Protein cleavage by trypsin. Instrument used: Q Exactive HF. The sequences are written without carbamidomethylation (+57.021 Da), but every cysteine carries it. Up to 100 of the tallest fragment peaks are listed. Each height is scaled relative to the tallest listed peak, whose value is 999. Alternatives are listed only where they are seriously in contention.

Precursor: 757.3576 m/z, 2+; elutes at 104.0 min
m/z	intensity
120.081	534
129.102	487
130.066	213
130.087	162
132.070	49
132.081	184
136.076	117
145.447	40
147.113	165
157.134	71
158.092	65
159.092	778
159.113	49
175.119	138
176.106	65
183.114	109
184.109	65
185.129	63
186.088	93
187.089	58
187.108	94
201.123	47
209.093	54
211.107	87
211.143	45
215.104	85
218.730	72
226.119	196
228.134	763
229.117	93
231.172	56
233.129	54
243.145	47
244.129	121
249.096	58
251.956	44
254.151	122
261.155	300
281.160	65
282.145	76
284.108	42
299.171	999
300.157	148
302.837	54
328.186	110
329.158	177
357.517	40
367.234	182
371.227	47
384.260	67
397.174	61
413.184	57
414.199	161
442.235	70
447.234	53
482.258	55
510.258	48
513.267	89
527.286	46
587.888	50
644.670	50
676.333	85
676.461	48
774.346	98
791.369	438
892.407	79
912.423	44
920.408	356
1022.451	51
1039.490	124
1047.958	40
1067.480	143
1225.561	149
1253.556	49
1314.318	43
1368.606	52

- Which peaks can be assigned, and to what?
  immonium W 159.09, immonium F 120.08, y1-H2O 129.10, b7 791.37, b8 920.41, y2 261.16, b3 329.16, y1 147.11, y1-NH3 130.09, a10 1225.56, b9 1067.48, y2-NH3 244.13, b7-NH3 774.35, b6 676.33, b4 442.24, y3 447.23, b10 1253.56, y2-H2O 243.15

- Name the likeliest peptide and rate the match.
  RGDLSFDEFWNK (prob. 99%)

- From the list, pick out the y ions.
  y1, y2 and y3.

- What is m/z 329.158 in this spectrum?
  The signal at m/z 329.158 corresponds to b3, namely the first 3 residues (RGD), charge 1+.

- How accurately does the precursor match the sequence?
  The computed m/z is 757.3571; the error is therefore +0.6 ppm.

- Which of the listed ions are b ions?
  b3, b4, b6, b7, b8, b9 and b10.